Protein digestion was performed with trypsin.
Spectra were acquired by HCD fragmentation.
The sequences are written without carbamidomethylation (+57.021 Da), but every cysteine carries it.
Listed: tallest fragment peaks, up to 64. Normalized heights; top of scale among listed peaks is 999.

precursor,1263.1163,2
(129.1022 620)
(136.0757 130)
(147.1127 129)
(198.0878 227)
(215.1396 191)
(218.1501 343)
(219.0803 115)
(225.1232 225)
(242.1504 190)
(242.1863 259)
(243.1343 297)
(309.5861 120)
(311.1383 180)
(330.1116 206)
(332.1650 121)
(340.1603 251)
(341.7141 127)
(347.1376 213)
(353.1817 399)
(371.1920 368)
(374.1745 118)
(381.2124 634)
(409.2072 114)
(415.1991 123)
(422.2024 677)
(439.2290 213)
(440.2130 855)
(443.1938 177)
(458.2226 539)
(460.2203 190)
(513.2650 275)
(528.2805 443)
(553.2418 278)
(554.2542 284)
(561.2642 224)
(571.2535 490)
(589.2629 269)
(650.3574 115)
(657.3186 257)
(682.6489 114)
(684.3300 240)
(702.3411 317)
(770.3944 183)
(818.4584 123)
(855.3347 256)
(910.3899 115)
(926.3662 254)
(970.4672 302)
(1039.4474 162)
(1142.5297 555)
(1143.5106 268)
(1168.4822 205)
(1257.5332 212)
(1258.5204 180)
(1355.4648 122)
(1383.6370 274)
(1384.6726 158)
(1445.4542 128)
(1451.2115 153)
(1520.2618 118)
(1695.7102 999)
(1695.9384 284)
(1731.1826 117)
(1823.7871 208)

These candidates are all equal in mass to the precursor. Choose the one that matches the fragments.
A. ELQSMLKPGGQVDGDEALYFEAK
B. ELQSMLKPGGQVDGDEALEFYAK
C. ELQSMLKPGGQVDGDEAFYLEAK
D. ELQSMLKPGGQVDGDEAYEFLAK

Option B. Matched fragment ions of the b and y series: 10 for A, 12 for B, 9 for C and 9 for D.

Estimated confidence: high, 99%
Identified fragments: 147.1127: y1, 218.1501: y2, 381.2124: y3, 528.2805: y4, 657.3186: y5, 770.3944: y6, 1142.5297: y10, 243.1343: b2, 371.1920: b3, 458.2226: b4, 589.2629: b5, 702.3411: b6, 129.1022: y1-H2O, 225.1232: b2-H2O, 353.1817: b3-H2O, 440.2130: b4-H2O, 571.2535: b5-H2O, 684.3300: b6-H2O, 215.1396: a2, 561.2642: a5, 219.0803: internal SM, 242.1504: internal LQ, 242.1863: internal LK, 311.1383: internal FY, 332.1650: internal SML, 340.1603: internal PGGQ, 347.1376: internal QSM, 439.2290: internal PGGQV, 460.2203: internal LQSM, 554.2542: internal PGGQVD, 136.0757: immonium Y